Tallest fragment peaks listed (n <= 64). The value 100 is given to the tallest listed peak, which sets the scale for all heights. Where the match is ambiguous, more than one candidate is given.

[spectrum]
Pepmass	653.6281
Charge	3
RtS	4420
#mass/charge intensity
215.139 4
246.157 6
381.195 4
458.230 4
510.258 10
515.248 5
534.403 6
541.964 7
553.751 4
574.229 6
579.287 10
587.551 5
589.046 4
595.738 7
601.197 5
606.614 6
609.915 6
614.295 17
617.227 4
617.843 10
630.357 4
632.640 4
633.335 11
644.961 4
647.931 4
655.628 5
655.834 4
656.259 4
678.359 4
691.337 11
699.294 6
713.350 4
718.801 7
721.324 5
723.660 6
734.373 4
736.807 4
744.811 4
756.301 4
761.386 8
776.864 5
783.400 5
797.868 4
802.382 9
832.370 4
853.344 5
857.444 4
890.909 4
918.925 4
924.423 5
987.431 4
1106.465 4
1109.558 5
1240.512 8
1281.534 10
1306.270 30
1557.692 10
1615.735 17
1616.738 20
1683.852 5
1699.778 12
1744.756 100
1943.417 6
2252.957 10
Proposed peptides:
#1 TLEDQDREFM[Oxidation]VFADAR - tentative
Precursor neutral mass: 1957.862 Da
Matched peaks: 246.157 is y2, 579.287 is y5, 678.359 is y6, 1615.735 is y13, 1744.756 is y14, 215.139 is b2, 987.431 is b8, 1281.534 is b10, 1616.738 is y13 M+1

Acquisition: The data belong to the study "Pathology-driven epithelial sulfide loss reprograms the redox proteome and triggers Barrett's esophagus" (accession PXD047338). In terms of species, the sample is from Homo sapiens. Recorded for this sample: material: esophageal biopsy. Protein cleavage by trypsin. Data were collected on timsTOF Pro 2.